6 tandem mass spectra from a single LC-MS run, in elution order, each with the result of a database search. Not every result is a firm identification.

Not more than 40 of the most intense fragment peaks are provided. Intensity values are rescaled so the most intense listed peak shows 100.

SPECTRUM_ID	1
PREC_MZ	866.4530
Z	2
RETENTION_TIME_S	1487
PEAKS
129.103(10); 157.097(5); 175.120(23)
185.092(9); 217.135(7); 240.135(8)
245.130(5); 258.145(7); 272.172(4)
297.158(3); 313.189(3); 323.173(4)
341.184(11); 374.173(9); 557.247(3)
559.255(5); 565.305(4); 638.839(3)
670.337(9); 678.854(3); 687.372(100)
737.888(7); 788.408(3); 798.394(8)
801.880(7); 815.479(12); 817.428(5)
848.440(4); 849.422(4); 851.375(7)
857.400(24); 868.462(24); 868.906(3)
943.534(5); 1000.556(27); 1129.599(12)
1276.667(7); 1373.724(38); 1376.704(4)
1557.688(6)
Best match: no reliable match

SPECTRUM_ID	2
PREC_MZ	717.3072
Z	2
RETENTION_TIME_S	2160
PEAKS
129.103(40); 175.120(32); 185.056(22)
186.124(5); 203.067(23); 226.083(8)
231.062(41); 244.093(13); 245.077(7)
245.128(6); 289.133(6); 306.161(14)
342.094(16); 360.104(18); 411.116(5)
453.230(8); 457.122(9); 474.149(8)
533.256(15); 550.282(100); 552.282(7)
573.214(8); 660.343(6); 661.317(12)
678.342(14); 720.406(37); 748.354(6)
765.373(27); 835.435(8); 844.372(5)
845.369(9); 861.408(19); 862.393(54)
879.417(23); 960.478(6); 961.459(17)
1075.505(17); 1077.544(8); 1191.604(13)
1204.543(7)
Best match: no confident match

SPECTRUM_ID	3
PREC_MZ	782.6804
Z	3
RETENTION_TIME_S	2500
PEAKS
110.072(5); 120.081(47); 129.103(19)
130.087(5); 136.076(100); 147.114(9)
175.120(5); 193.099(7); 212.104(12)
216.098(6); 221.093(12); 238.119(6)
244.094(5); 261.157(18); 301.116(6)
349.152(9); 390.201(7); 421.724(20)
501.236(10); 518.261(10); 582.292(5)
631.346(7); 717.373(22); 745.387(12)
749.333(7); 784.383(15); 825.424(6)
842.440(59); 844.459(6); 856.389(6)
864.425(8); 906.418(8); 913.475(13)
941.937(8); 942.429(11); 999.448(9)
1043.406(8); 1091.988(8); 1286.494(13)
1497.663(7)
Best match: YGQDATNVGDEGGFAPNIQENK + a sodium ion in place of a proton (+21.982 Da) (site open) (confidence 0.90)
Ion assignments: 136.08 immonium Y, 842.44 y7+, 120.08 immonium F, 421.72 y7++, 129.10 y1-H2O+, 261.16 y2+, 913.48 y8+, 1286.49 b13+, 745.39 y6+, 212.10 int(PN), 221.09 b2+, 501.24 y4-NH3+, 518.26 y4+, 147.11 y1+, 999.45 y19++, 349.15 b3+, 1043.41 b10+, 1091.99 y21++, 941.94 y18++, 906.42 y17++, 631.35 y5+, 193.10 a2+, 1497.66 y14+, 749.33 y14++, 390.20 y3+, 216.10 int(TN), 301.12 int(GQD), 130.09 y1-NH3+, 582.29 int(PNIQE), 244.09 int(QD)

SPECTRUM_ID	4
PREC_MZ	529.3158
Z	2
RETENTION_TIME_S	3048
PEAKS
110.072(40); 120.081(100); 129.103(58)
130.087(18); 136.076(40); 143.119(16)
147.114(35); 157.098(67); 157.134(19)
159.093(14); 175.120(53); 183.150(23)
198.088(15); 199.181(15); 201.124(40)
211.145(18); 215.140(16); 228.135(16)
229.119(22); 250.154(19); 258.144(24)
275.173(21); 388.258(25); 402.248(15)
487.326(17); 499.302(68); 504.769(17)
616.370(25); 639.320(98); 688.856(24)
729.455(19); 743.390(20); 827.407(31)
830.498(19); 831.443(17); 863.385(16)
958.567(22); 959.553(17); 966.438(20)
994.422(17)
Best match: VGATLEVIQK (confidence 0.99)
Ion assignments: 157.10 b2+, 129.10 a2+, 147.11 y1+, 616.37 y5+, 388.26 y3+, 258.14 y2-NH3+, 958.57 y9+, 275.17 y2+, 830.50 y7+, 729.46 y6+, 130.09 y1-NH3+, 487.33 y4+, 228.14 b3+

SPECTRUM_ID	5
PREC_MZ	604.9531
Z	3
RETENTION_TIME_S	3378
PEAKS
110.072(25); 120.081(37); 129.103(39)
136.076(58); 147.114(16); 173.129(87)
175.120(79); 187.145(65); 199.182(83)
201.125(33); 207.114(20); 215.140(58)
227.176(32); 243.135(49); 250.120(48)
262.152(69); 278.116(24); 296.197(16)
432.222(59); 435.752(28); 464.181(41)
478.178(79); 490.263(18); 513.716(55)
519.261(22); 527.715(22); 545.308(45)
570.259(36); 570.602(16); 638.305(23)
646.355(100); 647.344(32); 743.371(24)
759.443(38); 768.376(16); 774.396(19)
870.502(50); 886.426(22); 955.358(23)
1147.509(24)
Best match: NYELPDGQVITIGAER with a calcium ion in place of two protons (+37.947 Da) (unlocalised) (confidence 0.40)
Ion assignments: 646.36 y6+, 175.12 y1+, 432.22 y4+, 136.08 immonium Y, 250.12 a2+, 545.31 y5+, 759.44 y7+, 278.12 b2+, 638.31 y12-H2O++, 955.36 b8+, 768.38 y14++

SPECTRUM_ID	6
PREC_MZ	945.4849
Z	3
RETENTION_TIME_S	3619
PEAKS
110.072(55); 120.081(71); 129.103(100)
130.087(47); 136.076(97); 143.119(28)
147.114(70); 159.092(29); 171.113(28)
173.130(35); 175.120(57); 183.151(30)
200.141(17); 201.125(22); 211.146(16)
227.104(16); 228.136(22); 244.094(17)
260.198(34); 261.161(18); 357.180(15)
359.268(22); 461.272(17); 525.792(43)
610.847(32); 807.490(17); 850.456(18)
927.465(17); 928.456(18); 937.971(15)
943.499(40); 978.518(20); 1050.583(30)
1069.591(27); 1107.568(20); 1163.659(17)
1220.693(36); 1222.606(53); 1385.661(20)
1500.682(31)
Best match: KPAHLFLNELGIDYDEQDNYVVIK as its M+1 isotope (confidence 0.99)
Ion assignments: 129.10 y1-H2O+, 136.08 immonium Y, 120.08 immonium F, 147.11 y1+, 110.07 immonium H, 1222.61 y10+, 130.09 y1-NH3+, 525.79 b9++, 1220.69 b11+, 260.20 y2+, 610.85 b11++, 1500.68 y12+, 1050.58 b9+, 171.11 int(LG), 143.12 int(LG-CO), 359.27 y3+, 228.14 int(LN), 1107.57 y9+, 978.52 y8+, 1385.66 y11+, 928.46 b16++, 261.16 int(LF), 850.46 y7+, 807.49 b7+, 200.14 int(LN-CO), 244.09 int(NE), 461.27 b8++, 1163.66 b10+, 357.18 int(LNE)

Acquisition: Proteins were cut into peptides with trypsin. Fragmented by HCD.